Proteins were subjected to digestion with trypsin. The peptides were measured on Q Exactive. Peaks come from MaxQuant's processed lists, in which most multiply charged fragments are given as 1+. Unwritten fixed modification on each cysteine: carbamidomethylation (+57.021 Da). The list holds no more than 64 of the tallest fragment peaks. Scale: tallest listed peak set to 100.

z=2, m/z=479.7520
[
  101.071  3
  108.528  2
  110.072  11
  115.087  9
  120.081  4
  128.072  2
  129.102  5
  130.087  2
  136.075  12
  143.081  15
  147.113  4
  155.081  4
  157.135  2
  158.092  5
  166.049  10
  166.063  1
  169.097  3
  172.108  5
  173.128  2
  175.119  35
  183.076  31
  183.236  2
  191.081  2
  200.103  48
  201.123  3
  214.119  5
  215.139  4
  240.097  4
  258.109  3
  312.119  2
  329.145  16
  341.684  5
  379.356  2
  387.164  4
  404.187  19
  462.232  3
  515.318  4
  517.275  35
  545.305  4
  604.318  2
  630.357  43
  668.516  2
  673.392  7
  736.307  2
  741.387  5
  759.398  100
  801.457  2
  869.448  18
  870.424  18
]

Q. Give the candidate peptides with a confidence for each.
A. AQEIINDR - firm

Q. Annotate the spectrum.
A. 101.07 imm. Q; 158.09 y1-NH3; 172.11 a2; 175.12 y1; 183.08 b2-NH3; 200.10 b2; 240.10 internal-QE-H2O; 258.11 internal-QE; 312.12 b3-NH3; 329.15 b3; 387.16 y3-NH3; 404.19 y3; 517.28 y4; 630.36 y5; 741.39 y6-H2O; 759.40 y6; 869.45 y7-H2O; 870.42 y7-NH3

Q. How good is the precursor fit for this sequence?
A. From the calculated m/z, 479.7513, an error of +1.6 ppm follows.

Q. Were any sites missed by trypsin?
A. Missed cleavages: none.

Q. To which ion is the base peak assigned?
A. The signal at m/z 759.398 is annotated y6: the last 6 residues (EIINDR), charge 1+.

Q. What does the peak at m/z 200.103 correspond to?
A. The m/z 200.103 peak is b2, meaning the first 2 residues (AQ), charge 1+.